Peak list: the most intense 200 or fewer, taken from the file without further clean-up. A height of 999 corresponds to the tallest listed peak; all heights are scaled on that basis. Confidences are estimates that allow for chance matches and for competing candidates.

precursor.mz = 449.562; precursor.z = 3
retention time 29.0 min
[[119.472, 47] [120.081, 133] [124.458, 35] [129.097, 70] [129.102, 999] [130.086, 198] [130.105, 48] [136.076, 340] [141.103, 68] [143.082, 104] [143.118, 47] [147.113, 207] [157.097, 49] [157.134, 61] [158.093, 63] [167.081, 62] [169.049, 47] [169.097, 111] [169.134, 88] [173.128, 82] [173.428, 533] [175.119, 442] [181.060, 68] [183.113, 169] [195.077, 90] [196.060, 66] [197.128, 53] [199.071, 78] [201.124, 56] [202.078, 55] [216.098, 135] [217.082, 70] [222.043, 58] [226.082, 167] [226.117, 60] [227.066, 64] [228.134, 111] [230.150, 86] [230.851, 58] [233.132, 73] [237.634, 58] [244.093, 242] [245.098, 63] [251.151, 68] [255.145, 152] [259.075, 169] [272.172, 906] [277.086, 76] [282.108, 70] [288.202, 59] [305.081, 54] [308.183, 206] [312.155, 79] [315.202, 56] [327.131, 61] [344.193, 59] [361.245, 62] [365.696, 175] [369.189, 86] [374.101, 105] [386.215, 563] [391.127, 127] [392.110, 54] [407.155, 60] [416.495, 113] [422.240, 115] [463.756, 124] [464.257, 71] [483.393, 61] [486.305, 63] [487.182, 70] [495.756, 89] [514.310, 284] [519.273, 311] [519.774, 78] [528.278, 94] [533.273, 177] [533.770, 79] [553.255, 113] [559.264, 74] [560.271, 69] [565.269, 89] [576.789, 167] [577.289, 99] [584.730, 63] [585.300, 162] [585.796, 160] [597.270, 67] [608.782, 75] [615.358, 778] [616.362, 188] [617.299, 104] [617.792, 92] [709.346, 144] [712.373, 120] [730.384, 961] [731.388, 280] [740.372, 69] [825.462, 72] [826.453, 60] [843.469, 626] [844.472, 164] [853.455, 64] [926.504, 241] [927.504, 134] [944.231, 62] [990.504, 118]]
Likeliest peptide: INEM(+15.99)LDTKNPR 99%
Modifications: oxidation on M4
Monoisotopic mass: 1345.6660 Da
Share of listed intensity explained: 53%
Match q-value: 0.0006
Observed mass: 1345.664 Da
Fragment matches: y1-NH3 (158.093) | y1 (175.119) | internal DT-H2O (199.071) | internal NE-CO (216.098) | internal DT (217.082) | internal NE-H2O (226.082) | b2 (228.134) | internal TK (230.150) | internal NE (244.093) | internal NE iso1 (245.098) | y2-NH3 (255.145) | internal EM(+15.99)-H2O (259.075) | y2 (272.172) | internal EM(+15.99) (277.086) | y5²⁺ (308.183) | internal TKN (344.193) | y6²⁺ (365.696) | y3-NH3 (369.189) | y3 (386.215) | internal NEM(+15.99) (391.127) | y7²⁺ (422.240) | y8-CH4SO²⁺ (463.756) | y8-CH4SO²⁺ iso1 (464.257) | b4-NH3 (487.182) | y8²⁺ (495.756) | y4 (514.310) | y10-NH3²⁺ (608.782) | y5 (615.358) | y5 iso1 (616.362) | b5 (617.299) | y6-H2O (712.373) | y6 (730.384) | y6 iso1 (731.388) | y7-H2O (825.462) | y7 (843.469) | y7 iso1 (844.472) | y8-CH4SO (926.504) | y8-CH4SO iso1 (927.504) | y8 (990.504)

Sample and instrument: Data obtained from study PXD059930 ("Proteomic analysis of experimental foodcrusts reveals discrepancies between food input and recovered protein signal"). Digestion was done with trypsin. For these measurements the instrument was Orbitrap Fusion and fragmentation was done by HCD.